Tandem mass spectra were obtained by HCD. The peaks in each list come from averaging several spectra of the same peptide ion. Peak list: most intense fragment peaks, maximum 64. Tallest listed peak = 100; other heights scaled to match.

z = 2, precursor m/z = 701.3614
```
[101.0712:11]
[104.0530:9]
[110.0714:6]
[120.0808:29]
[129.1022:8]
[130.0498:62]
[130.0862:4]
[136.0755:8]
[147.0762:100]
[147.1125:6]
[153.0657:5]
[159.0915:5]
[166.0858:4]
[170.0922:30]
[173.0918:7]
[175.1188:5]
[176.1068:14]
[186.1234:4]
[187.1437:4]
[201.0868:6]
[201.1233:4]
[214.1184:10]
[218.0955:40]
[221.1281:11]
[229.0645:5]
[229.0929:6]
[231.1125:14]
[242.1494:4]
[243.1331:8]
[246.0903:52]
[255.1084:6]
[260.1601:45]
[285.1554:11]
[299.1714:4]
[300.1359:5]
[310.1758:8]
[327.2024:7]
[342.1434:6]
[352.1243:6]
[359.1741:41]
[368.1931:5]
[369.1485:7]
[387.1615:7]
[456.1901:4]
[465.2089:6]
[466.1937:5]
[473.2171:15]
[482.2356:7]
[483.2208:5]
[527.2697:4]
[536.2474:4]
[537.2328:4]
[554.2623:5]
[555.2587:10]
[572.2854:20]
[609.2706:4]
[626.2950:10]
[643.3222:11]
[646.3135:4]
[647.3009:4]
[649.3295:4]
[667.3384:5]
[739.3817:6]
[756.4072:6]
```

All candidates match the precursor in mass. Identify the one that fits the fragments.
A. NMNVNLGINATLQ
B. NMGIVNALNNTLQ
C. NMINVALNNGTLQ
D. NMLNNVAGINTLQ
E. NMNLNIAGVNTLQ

C. Matched b and y ion counts: 3 for A, 3 for B, 9 for C, 5 for D and 4 for E.

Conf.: 0.99
Ion assignments: 147.0762 y1; 260.1601 y2; 646.3135 y6; 246.0903 b2; 359.1741 b3; 473.2171 b4; 572.2854 b5; 643.3222 b6; 756.4072 b7; 130.0498 y1-NH3; 242.1494 y2-H2O; 243.1331 y2-NH3; 229.0645 b2-NH3; 456.1901 b4-NH3; 555.2587 b5-NH3; 626.2950 b6-NH3; 739.3817 b7-NH3; 218.0955 a2; 186.1234 int(NV-CO); 214.1184 int(NV); 229.0929 int(NN); 285.1554 int(NVA); 299.1714 int(ALN); 327.2024 int(INV); 387.1615 int(NNGT); 101.0712 Imm-Q; 104.0530 Imm-M